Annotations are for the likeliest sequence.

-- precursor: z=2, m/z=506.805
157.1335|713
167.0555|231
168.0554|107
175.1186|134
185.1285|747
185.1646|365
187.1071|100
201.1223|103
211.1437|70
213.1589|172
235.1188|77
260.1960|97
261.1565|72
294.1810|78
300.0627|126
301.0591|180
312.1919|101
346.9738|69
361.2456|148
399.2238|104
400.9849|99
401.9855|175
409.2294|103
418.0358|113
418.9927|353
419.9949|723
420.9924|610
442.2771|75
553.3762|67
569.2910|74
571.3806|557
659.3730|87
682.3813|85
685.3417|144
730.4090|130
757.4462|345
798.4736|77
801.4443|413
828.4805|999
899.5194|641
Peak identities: {"157.1335": "a2", "185.1285": "b2", "211.1437": "internal PL", "260.1960": "y2", "294.1810": "internal PLT-H2O", "312.1919": "internal PLT", "361.2456": "y3", "553.3762": "y5-H2O", "571.3806": "y5", "757.4462": "y7", "828.4805": "y8", "899.5194": "y9"}
Best candidate: IAAGEPLTIK
Match probability: 0.99
Mods: none
Elemental formula: C46H81N11O14
Share of listed intensity explained: 47%
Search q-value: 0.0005
Organism: Aquifex aeolicus
Observed mass: 1011.595 Da

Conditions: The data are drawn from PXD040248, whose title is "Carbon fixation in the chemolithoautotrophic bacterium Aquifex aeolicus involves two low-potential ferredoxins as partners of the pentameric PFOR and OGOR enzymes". The sample was taken from Aquifex aeolicus. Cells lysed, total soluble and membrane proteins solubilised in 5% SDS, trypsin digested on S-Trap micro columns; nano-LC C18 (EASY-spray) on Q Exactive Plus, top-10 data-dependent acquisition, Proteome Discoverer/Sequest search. Recorded for this sample: strain: VF5; material: cells; medium: SME mineral medium with thiosulfate under H2/CO2; time: late exponential phase; extract: total protein extract (5% SDS), S-Trap digestion. Proteolysis was carried out with trypsin. Which fragmentation method? HCD.